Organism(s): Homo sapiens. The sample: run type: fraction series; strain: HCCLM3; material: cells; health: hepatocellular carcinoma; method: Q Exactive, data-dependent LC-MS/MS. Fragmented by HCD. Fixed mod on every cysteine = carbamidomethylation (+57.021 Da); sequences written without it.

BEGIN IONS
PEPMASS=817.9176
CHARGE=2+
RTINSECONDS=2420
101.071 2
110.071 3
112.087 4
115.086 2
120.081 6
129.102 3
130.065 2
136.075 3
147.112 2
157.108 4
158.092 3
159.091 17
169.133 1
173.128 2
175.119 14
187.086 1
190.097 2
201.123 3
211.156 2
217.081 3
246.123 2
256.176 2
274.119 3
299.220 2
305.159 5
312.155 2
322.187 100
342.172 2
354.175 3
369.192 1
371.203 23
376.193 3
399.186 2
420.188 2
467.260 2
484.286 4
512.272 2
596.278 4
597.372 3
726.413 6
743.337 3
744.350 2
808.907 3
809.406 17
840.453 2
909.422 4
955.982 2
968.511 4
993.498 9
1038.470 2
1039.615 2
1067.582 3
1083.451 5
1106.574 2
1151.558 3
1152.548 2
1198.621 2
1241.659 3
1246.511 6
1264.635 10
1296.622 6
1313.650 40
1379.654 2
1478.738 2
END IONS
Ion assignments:
322.187 y2
1313.650 b11
371.203 b3
809.406 precursor-NH3 2+
175.119 y1
1264.635 y10
120.081 immonium F
726.413 b6
1296.622 b11-NH3
305.159 y2-NH3
157.108 y1-H2O
909.422 y7
112.087 immonium R-NH3
968.511 b8
484.286 b4
354.175 b3-NH3
158.092 y1-NH3
597.372 b5
1151.558 y9
1067.582 b9
808.907 precursor-H2O 2+
1478.738 y12
101.071 immonium Q
1379.654 y11
1198.621 b10
256.176 b2
1038.470 y8
420.188 y3-NH3
467.260 b4-NH3
840.453 b7
Interpretation: RVDIIENQVMDFR 0.99
PTMs: none
Formula: C70H115N21O22S
Monoisotopic mass: 1633.8246 Da
Precursor error: -2.4 ppm
Share of listed intensity explained: 73%
Protein: Glutathione S-transferase Mu 3 (GSTM3, P21266)
Location: 100-112
Measured neutral mass: 1633.821 Da
Residues the ladder does not order: none